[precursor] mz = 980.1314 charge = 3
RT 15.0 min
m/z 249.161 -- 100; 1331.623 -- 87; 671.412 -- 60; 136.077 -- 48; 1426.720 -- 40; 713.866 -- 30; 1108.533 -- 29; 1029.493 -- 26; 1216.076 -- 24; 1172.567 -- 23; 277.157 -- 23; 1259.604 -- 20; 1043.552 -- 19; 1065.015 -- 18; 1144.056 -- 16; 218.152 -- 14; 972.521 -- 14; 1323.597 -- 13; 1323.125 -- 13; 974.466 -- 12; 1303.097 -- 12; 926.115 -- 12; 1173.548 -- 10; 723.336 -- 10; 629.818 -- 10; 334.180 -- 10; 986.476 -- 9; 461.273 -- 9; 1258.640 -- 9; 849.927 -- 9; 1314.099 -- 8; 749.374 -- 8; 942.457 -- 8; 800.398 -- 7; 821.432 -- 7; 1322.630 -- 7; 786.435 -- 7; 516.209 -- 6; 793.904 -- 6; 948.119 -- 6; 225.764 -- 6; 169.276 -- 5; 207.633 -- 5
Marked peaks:
218.152	y2+
461.273	y4+
671.412	y6+
786.435	y7+
972.521	y9+
1043.552	y10+
1258.640	y12+
629.818	y12++
1426.720	y14+
713.866	y14++
749.374	y15++
849.927	y18++
942.457	y20++
1029.493	y22++
1065.015	y23++
1108.533	y24++
1144.056	y25++
1172.567	y26++
1216.076	y27++
1259.604	y28++
1303.097	y29++
1331.623	y30++
277.157	b2+
334.180	b3+
723.336	b8+
1322.630	y30-H2O++
1323.125	y30-NH3++
249.161	a2+
974.466	prec-NH3+++
136.077	Imm-Y
Putative peptide: YIGSSSGASASSGQGGSAPASQAGEDPLKDAK (99%)
Modifications: none
Theoretical neutral mass: 2937.3588 Da
Intensity explained: 88%
Backbone bonds with an ion: 20 of 31
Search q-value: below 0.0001
Source protein: ABC-type sugar transport system, periplasmic component (DEACI_0325, A0A8S0W1Q1)
Position in protein: 77-108

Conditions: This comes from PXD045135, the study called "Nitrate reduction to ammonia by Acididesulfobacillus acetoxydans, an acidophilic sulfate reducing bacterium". In terms of species, the sample is from Acididesulfobacillus acetoxydans. Conditions of this sample: strain: DSM 29876; material: cells; medium: anoxic basal medium with glycerol and yeast extract; time: mid-exponential phase; treatment: nitrate as electron acceptor (20 mM nitrate). Peptides were generated by digestion with trypsin. Acquisition: HCD on Orbitrap Exploris 480.